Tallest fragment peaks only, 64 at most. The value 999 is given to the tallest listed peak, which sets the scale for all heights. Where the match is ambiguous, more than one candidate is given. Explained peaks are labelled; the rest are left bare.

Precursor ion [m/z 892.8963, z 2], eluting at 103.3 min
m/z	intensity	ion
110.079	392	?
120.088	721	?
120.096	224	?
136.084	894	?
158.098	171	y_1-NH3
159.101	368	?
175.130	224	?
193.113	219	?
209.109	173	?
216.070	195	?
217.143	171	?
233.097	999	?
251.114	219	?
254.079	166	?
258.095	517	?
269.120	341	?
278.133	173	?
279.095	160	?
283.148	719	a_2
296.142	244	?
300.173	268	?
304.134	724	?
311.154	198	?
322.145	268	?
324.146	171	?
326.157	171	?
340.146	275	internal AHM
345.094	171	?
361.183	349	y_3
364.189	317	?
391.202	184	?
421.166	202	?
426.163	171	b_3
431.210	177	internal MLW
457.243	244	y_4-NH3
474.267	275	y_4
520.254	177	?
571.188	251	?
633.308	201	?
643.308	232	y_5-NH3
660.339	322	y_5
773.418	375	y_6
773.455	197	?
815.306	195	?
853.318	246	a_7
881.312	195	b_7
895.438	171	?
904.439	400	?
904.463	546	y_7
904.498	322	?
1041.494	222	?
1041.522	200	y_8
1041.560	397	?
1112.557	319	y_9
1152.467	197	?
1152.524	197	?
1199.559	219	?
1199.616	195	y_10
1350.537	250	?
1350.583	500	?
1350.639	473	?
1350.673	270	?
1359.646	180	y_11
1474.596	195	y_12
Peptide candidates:
#1 FYDC[+57.0215]SAHMLWIGER | almost certain
PTMs: carbamidomethylation on C4; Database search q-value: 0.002

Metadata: The sample: organism: Helicobacter pylori. Protein cleavage by trypsin.